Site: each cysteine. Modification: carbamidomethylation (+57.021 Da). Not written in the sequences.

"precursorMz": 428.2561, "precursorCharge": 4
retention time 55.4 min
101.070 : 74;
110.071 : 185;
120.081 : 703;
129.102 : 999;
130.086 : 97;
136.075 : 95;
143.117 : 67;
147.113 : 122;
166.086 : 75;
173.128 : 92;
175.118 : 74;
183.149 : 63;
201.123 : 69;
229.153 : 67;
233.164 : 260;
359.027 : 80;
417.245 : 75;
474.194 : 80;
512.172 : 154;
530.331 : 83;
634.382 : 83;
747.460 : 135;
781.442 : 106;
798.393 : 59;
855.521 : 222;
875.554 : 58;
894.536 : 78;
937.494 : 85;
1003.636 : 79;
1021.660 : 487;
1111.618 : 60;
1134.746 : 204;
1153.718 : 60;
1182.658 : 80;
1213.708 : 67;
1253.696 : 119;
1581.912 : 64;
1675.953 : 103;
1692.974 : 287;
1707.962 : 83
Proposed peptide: KVTKAAGTKKQFQKF
Confidence: very likely, 90%
PTMs: none; Elemental formula: C79H132N22O20; Backbone bonds with an ion: 5 of 14; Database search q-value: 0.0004; Precursor neutral mass: 1708.995 Da; Order taken from the database: V2-K4, G7-K14
Marked peaks: 101.070 [Imm-Q]; 120.081 [Imm-F]; 166.086 [y1]; 1111.618 [y9]; 1182.658 [y10]; 1253.696 [y11]; 1581.912 [y14]

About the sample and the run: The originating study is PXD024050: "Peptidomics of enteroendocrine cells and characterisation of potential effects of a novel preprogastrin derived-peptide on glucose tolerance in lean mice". Sampled organism(s): Mus musculus. Protease: none. The mass spectrometer was Q Exactive.